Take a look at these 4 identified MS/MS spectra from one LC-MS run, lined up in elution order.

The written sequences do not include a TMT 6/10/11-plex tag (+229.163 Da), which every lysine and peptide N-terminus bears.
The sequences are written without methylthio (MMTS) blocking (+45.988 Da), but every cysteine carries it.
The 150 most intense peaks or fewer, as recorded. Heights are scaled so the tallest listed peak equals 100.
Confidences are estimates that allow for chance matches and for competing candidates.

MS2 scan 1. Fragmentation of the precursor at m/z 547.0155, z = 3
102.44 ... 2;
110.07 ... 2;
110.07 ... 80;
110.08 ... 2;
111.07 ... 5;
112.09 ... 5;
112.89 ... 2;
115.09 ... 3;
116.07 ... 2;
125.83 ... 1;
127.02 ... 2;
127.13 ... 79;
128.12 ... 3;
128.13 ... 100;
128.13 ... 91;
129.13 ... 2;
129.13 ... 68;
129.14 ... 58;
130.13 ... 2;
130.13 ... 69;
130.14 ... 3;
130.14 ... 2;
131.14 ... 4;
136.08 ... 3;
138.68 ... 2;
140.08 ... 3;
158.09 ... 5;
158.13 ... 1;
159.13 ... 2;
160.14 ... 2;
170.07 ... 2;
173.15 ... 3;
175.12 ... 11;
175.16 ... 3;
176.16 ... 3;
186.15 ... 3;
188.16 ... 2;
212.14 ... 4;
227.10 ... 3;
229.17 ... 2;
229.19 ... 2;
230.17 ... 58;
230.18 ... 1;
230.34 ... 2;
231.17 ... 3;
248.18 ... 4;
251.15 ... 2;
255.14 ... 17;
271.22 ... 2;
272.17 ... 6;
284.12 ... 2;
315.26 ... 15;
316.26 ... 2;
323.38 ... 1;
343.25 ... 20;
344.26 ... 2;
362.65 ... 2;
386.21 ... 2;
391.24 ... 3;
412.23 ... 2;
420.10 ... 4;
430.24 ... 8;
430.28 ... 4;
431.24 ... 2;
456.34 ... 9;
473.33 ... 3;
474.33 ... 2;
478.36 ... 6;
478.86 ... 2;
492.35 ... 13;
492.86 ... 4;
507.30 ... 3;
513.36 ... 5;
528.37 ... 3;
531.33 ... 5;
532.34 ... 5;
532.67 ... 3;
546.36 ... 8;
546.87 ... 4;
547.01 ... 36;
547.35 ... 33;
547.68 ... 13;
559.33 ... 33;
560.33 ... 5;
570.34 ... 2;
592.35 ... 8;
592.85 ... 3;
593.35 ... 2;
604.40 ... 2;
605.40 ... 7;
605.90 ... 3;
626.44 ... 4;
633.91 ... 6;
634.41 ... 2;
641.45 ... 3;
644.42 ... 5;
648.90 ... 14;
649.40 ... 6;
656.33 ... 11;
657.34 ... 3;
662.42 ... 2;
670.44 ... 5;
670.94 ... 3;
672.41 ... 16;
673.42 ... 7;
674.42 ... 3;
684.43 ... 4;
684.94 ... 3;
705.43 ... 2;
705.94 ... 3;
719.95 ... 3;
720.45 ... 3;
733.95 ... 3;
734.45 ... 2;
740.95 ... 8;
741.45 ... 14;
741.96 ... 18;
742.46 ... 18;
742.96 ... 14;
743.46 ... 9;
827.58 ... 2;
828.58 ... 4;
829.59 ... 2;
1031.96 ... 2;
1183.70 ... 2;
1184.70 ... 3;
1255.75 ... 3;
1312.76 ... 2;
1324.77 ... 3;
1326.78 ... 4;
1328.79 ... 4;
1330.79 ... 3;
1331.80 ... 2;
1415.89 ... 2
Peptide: IIGLKPEGTPR
Match confidence: secure
Modifications: only the fixed ones; Formula: C69[13C]8H133N17[15N]2O19; Error: +0.8 ppm; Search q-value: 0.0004
Peak identities: 112.09 = imm. R-NH3, 127.13 = tag reporter, 128.12 = tag reporter, 128.13 = tag reporter, 128.13 = tag reporter, 129.13 = tag reporter, 129.13 = tag reporter, 129.14 = tag reporter, 130.13 = tag reporter, 130.13 = tag reporter, 130.14 = tag reporter, 130.14 = tag reporter, 131.14 = tag reporter, 158.09 = y1-NH3, 175.12 = y1, 230.17 = tag ion, 231.17 = tag ion iso1, 255.14 = y2-NH3, 272.17 = y2, 284.12 = int. PEG, 315.26 = a1, 316.26 = a1 iso1, 343.25 = b1, 344.26 = b1 iso1, 412.23 = y4-H2O, 430.24 = y4, 431.24 = y4 iso1, 456.34 = b2, 492.35 = b5++, 492.86 = b5++ iso1, 507.30 = y7++, 513.36 = b3, 528.37 = int. GLK, 547.01 = precursor+++, 547.35 = precursor+++ iso1, 547.68 = precursor+++ iso2, 592.35 = y9++, 592.85 = y9++ iso1, 593.35 = y9++ iso2, 605.40 = b7++, 605.90 = b7++ iso1, 626.44 = b4, 633.91 = b8++, 634.41 = b8++ iso1, 641.45 = int. IGLK, 648.90 = y10++, 649.40 = y10++ iso1, 656.33 = y6, 657.34 = y6 iso1, 684.43 = b9++, 684.94 = b9++ iso1, 1183.70 = y9, 1184.70 = y9 iso1

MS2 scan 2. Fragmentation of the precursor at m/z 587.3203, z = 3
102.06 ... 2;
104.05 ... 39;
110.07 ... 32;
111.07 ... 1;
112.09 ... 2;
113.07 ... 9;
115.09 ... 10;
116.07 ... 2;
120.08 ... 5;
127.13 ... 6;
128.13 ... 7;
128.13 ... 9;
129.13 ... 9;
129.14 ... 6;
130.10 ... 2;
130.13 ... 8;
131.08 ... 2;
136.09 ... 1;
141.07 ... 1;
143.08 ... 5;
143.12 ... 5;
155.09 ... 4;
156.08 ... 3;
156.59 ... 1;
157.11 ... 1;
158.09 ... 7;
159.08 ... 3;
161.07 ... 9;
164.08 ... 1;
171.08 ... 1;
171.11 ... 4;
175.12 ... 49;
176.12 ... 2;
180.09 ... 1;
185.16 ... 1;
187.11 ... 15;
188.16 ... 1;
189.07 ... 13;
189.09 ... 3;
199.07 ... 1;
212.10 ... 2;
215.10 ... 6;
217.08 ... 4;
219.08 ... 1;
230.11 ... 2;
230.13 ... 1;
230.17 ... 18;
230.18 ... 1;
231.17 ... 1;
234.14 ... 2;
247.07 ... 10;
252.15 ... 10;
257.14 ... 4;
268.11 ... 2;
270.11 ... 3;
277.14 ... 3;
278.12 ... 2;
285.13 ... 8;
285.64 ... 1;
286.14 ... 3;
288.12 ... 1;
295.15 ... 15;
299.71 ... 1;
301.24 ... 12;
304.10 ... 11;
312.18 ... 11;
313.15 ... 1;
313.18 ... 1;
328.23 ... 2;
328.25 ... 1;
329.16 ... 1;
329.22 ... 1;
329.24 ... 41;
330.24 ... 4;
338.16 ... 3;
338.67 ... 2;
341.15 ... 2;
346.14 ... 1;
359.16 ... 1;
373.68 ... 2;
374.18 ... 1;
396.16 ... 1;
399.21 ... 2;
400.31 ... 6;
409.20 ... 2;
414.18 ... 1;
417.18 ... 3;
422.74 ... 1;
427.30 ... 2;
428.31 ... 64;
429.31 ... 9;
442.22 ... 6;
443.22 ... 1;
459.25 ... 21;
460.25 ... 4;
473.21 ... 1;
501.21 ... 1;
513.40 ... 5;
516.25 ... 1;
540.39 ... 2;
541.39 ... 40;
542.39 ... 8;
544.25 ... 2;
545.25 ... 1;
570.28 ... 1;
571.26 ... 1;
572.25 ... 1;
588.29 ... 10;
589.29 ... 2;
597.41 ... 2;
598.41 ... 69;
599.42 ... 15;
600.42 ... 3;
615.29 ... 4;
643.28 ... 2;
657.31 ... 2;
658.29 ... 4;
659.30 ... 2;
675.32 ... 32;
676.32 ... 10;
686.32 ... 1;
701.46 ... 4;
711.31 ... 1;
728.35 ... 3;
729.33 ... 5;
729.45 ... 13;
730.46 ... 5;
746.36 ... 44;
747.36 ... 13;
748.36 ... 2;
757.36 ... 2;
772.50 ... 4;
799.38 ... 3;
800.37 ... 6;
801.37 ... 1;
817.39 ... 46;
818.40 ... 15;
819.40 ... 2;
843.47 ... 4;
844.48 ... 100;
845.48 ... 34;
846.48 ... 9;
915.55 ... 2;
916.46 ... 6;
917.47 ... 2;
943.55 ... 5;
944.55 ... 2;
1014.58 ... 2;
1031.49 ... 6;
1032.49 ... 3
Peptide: VVIGMDVAASEFHR
Match confidence: secure
Modifications: only the fixed ones; Formula: C75[13C]4H127N20[15N]O22S; Error: +5.7 ppm; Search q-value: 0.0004
Peak identities: 102.06 = imm. E, 104.05 = imm. M, 110.07 = imm. H, 111.07 = imm. H iso1, 112.09 = imm. R-NH3, 115.09 = int. AA-CO, 120.08 = imm. F, 127.13 = tag reporter, 128.13 = tag reporter, 128.13 = tag reporter, 129.13 = tag reporter, 129.14 = tag reporter, 130.13 = tag reporter, 131.08 = int. AS-CO, 141.07 = int. AS-H2O, 143.08 = int. AA, 143.12 = int. IG-CO, 156.59 = y2++, 157.11 = y1-H2O, 158.09 = y1-NH3, 159.08 = int. AS, 161.07 = int. GM-CO, 171.11 = int. IG, 175.12 = y1, 176.12 = y1 iso1, 187.11 = int. DV-CO, 189.07 = int. GM, 189.09 = int. SE-CO, 199.07 = int. SE-H2O, 212.10 = int. AAS-H2O, 215.10 = int. DV, 217.08 = int. SE, 219.08 = int. MD-CO, 230.11 = int. AAS, 230.13 = y3++, 230.17 = tag ion, 231.17 = tag ion iso1, 247.07 = int. MD, 257.14 = int. FH-CO, 270.11 = int. ASE-H2O, 285.13 = int. FH, 285.64 = y4-H2O++, 286.14 = int. DVA, 288.12 = int. ASE, 295.15 = y2-NH3, 301.24 = a1, 304.10 = int. GMD, 312.18 = y2, 313.18 = y2 iso1, 329.16 = y5-H2O++, 329.24 = b1, 330.24 = b1 iso1, 338.16 = y5++, 338.67 = y5++ iso1, 346.14 = int. MDV, 359.16 = int. AASE, 373.68 = y6++, 374.18 = y6++ iso1, 396.16 = int. EFH-H2O, 400.31 = a2, 409.20 = y7++, 414.18 = int. EFH, 417.18 = int. IGMD, 428.31 = b2, 429.31 = b2 iso1, 442.22 = y3-NH3, 443.22 = y3-NH3 iso1, 459.25 = y3, 460.25 = y3 iso1, 501.21 = int. SEFH, 513.40 = a3, 516.25 = y9++, 541.39 = b3, 542.39 = b3 iso1, 570.28 = y4-H2O, 571.26 = y4-NH3, 598.41 = b4, 599.42 = b4 iso1, 600.42 = b4 iso2, 657.31 = y5-H2O, 658.29 = y5-NH3, 659.30 = y5-NH3 iso1, 675.32 = y5, 676.32 = y5 iso1, 701.46 = a5, 728.35 = y6-H2O, 729.33 = y6-NH3, 729.45 = b5, 730.46 = b5 iso1, 746.36 = y6, 747.36 = y6 iso1, 748.36 = y6 iso2, 799.38 = y7-H2O, 800.37 = y7-NH3, 801.37 = y7-NH3 iso1, 817.39 = y7, 818.40 = y7 iso1, 819.40 = y7 iso2, 844.48 = b6, 845.48 = b6 iso1, 846.48 = b6 iso2, 915.55 = a7, 916.46 = y8, 917.47 = y8 iso1, 943.55 = b7, 944.55 = b7 iso1, 1014.58 = b8, 1031.49 = y9, 1032.49 = y9 iso1

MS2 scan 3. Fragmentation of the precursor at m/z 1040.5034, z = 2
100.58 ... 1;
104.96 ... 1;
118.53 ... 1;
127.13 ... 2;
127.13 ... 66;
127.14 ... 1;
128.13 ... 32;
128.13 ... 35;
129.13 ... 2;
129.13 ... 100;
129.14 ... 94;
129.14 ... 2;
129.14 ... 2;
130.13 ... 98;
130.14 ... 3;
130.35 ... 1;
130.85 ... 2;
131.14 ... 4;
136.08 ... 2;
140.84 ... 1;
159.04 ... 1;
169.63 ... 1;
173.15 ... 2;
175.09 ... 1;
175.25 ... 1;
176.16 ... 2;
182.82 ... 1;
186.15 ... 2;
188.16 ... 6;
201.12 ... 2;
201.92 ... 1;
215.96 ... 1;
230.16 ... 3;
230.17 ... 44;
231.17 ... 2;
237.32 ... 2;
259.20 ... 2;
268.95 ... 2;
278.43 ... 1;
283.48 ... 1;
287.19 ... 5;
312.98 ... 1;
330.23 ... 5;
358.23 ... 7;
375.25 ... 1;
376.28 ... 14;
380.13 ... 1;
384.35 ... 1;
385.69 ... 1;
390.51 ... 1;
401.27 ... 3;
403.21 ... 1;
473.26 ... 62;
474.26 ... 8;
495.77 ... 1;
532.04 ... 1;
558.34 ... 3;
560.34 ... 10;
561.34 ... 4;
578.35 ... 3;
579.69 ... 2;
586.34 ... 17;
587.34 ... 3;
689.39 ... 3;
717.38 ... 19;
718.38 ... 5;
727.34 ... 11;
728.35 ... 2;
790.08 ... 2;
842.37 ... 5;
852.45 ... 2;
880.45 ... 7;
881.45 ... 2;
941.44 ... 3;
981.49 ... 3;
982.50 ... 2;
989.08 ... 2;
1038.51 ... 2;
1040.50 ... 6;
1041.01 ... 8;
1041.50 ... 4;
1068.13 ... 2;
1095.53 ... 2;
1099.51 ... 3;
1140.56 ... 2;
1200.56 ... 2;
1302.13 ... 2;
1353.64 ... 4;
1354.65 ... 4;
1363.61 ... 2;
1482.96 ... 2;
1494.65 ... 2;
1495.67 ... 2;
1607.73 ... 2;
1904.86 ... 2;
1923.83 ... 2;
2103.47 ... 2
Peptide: GADIMYTGTVDCW[+15.9949]K
Match confidence: probable
Modifications: oxidation on W13; Formula: C85[13C]8H144N18[15N]2O27S3; Error: +2.0 ppm
Peak identities: 127.13 = tag reporter, 127.13 = tag reporter, 127.14 = tag reporter, 128.13 = tag reporter, 128.13 = tag reporter, 129.13 = tag reporter, 129.13 = tag reporter, 129.14 = tag reporter, 129.14 = tag reporter, 129.14 = tag reporter, 130.13 = tag reporter, 130.14 = tag reporter, 131.14 = tag reporter, 136.08 = imm. Y, 201.12 = int. TV, 230.17 = tag ion, 231.17 = tag ion iso1, 259.20 = a1, 287.19 = b1, 330.23 = a2, 358.23 = b2, 376.28 = y1, 473.26 = b3, 474.26 = b3 iso1, 558.34 = a4, 560.34 = y2-H2O, 561.34 = y2-H2O iso1, 578.35 = y2, 586.34 = b4, 587.34 = b4 iso1, 689.39 = a5, 717.38 = b5, 718.38 = b5 iso1, 727.34 = y3, 728.35 = y3 iso1, 842.37 = y4, 852.45 = a6, 880.45 = b6, 881.45 = b6 iso1, 941.44 = y5, 981.49 = b7, 1038.51 = b8, 1040.50 = precursor++, 1041.01 = precursor++ iso1, 1041.50 = precursor++ iso2, 1099.51 = y7, 1200.56 = y8, 1353.64 = b11, 1354.65 = b11 iso1, 1363.61 = y9, 1494.65 = y10, 1607.73 = y11

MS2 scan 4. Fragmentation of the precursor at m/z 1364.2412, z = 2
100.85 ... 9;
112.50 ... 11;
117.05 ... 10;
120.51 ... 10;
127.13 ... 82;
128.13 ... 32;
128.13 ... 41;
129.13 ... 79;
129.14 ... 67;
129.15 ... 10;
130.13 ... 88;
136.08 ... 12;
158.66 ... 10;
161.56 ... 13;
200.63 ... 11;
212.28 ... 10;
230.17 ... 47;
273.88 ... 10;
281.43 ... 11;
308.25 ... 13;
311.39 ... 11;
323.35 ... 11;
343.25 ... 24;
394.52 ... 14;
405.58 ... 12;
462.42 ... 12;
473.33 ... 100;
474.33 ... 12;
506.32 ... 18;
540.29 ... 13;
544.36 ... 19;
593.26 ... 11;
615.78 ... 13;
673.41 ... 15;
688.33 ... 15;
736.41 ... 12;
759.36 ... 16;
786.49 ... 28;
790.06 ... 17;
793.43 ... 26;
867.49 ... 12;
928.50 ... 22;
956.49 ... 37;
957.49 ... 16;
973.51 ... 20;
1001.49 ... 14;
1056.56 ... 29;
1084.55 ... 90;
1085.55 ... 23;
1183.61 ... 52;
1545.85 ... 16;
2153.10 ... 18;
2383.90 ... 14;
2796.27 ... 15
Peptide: LYTEGYQVPPGATYTAIEAPK
Match confidence: secure
Modifications: only the fixed ones; Formula: C121[13C]8H197N25[15N]2O37; Error: +3.9 ppm; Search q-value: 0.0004
Peak identities: 127.13 = tag reporter, 128.13 = tag reporter, 128.13 = tag reporter, 129.13 = tag reporter, 129.14 = tag reporter, 130.13 = tag reporter, 136.08 = imm. Y, 230.17 = tag ion, 343.25 = b1, 473.33 = y2, 474.33 = y2 iso1, 506.32 = b2, 544.36 = y3, 673.41 = y4, 736.41 = b4, 786.49 = y5, 793.43 = b5, 928.50 = a6, 956.49 = b6, 957.49 = b6 iso1, 1056.56 = a7, 1084.55 = b7, 1085.55 = b7 iso1, 1183.61 = b8

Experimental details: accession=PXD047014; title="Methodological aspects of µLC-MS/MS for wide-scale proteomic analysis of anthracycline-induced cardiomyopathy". Derived from Oryctolagus cuniculus. Protein cleavage by trypsin. The instrument in this experiment was Q Exactive; ions were fragmented by HCD.